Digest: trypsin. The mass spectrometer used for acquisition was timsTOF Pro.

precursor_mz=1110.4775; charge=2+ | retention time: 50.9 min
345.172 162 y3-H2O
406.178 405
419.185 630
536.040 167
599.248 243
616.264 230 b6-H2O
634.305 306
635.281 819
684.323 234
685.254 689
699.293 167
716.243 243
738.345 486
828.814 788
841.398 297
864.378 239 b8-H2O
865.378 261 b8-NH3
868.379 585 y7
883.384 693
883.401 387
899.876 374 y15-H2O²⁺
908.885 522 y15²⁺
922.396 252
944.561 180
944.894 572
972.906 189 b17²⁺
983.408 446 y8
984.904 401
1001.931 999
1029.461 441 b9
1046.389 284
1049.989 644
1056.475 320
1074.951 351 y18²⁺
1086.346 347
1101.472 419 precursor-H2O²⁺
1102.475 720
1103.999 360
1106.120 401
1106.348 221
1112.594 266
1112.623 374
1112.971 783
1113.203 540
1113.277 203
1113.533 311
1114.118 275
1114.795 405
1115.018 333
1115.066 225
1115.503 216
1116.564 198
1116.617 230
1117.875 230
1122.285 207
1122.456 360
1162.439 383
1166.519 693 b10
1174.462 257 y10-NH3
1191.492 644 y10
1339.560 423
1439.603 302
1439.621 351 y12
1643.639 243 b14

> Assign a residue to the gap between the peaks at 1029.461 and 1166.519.
Delta = 137.058; match: histidine (H) (residue mass 137.059).

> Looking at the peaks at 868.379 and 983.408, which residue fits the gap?
Gap of 115.029 observed, consistent with residue mass 115.027 for aspartate (D).

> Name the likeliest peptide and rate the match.
1) AFNAETFTFHADMC(+57.02)TLSEK | 99%